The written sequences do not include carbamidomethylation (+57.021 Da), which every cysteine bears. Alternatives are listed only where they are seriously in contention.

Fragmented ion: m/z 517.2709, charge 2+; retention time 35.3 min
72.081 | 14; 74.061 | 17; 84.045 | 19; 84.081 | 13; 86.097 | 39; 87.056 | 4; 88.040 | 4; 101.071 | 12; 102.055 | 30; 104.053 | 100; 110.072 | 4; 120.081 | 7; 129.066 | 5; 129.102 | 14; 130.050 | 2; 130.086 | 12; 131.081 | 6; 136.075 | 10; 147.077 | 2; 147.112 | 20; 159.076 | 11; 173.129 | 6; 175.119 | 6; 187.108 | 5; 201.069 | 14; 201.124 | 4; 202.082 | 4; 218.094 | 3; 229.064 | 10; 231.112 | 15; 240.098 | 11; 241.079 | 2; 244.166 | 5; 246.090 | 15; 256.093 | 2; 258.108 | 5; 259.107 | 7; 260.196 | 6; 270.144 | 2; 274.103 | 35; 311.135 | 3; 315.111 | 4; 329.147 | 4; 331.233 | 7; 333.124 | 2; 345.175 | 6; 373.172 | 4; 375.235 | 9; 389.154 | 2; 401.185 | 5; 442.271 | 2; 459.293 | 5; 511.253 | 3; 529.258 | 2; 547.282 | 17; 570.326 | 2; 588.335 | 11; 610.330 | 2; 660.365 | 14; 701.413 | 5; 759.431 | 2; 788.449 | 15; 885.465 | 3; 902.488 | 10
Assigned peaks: 147.112 y1 +K | 260.196 y2 +L | 331.233 y3 +A | 459.293 y4 +Q | 588.335 y5 +E | 701.413 y6 +I | 788.449 y7 +S | 902.488 y8 +N | 246.090 b2 +MN | 333.124 b3 +S | 129.102 y1-H2O | 130.086 y1-NH3 | 570.326 y5-H2O | 885.465 y8-NH3 | 229.064 b2-NH3 | 315.111 b3-H2O | 218.094 a2 | 173.129 int(SI-CO) | 201.124 int(SI) | 202.082 int(NS) | 240.098 int(EQ-H2O) | 258.108 int(EQ) | 311.135 int(EQA-H2O) | 329.147 int(EQA) | 84.045 Imm-E-H2O | 84.081 Imm-K-NH3 | 86.097 Imm-L/I | 87.056 Imm-N | 101.071 Imm-Q | 102.055 Imm-E | 104.053 Imm-M
Top hit: MNSIEQALK, probability 99%
Theoretical neutral mass: 1032.5274 Da
Precursor error: -0.1 ppm
Bond coverage: 8 of 8
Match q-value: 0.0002
Protein match: ECA polysaccharide chain length modulation protein (wzzE, P0AG01)
Position in protein: 224-232
Neutral mass: 1032.527 Da

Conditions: Sample species: Escherichia coli. Sample conditions: run type: fraction series; material: cells; pool: peptides of all growth temperatures (37°C and 42°C); extract: high pH reversed-phase peptide fraction. The peptides come from proteins digested with trypsin. Measurements were performed with Q Exactive as the instrument.